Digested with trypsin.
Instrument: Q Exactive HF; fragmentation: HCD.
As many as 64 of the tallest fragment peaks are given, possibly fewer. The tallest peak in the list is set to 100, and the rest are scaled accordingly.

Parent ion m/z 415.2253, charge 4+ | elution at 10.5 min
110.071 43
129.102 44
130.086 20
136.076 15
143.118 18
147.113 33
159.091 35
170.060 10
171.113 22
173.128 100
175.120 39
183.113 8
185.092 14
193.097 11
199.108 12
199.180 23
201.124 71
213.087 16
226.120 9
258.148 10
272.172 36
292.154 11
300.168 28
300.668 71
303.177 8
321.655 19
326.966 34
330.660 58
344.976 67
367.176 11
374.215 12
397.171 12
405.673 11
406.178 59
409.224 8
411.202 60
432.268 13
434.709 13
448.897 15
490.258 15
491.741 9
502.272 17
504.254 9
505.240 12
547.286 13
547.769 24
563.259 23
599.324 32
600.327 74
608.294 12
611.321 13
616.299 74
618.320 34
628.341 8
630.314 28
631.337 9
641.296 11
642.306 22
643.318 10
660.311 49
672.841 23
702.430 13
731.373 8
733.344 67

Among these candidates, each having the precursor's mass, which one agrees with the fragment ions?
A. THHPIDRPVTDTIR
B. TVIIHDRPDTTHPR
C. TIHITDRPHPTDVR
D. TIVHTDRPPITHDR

The answer is B, TVIIHDRPDTTHPR.

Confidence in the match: firm
Ions assigned: {"110.071": "H immonium", "173.128": "a2", "175.120": "y1", "183.113": "b2-18", "201.124": "b2", "272.172": "y2", "409.224": "y3", "411.202": "y10^3+", "448.897": "y11^3+", "490.258": "y8^2+", "547.769": "y9^2+", "611.321": "y5", "616.299": "y10^2+", "672.841": "y11^2+"}